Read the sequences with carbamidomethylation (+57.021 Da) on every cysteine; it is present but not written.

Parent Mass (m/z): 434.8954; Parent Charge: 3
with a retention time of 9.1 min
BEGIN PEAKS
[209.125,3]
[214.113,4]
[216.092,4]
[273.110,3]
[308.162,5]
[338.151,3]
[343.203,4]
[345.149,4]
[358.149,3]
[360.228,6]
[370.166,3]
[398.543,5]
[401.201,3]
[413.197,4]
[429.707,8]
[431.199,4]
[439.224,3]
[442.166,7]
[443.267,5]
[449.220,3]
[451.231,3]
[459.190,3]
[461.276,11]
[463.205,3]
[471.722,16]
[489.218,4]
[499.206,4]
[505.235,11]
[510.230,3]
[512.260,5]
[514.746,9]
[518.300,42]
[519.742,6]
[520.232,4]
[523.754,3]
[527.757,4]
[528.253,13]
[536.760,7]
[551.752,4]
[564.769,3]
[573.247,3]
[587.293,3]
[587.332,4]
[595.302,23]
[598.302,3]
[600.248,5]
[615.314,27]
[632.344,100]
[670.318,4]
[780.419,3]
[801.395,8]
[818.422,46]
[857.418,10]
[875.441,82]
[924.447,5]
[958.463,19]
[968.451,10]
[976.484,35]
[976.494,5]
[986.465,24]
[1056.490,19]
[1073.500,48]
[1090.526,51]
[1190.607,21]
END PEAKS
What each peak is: 632.344 -> y6 | 875.441 -> y8 | 1090.526 -> y10 | 1073.500 -> y10-NH3 | 818.422 -> y7 | 518.300 -> y5 | 615.314 -> y6-NH3 | 595.302 -> y11++ | 461.276 -> y4 | 429.707 -> y8-NH3++ | 801.395 -> y7-NH3 | 536.760 -> y10-H2O++ | 360.228 -> y3 | 308.162 -> y6-NH3++ | 443.267 -> y4-H2O | 976.494 -> y9 | 343.203 -> y3-NH3 | 358.149 -> internal GWN | 401.201 -> y7-NH3++
Ranking: {"LVNTGWNGTGKR": 0.99}
PTMs: none
Mass error: -15.1 ppm
Intensity explained: 60%
Bonds covered: 9 of 11
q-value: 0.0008
Source protein: Phosphoenolpyruvate carboxykinase (ATP) (pckA, Q8X733)
Protein positions: 438-449
Taxon: Escherichia coli
Termini: one end was not made by the enzyme
Order taken from the database: G10-R12

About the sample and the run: The proteins had been digested by trypsin.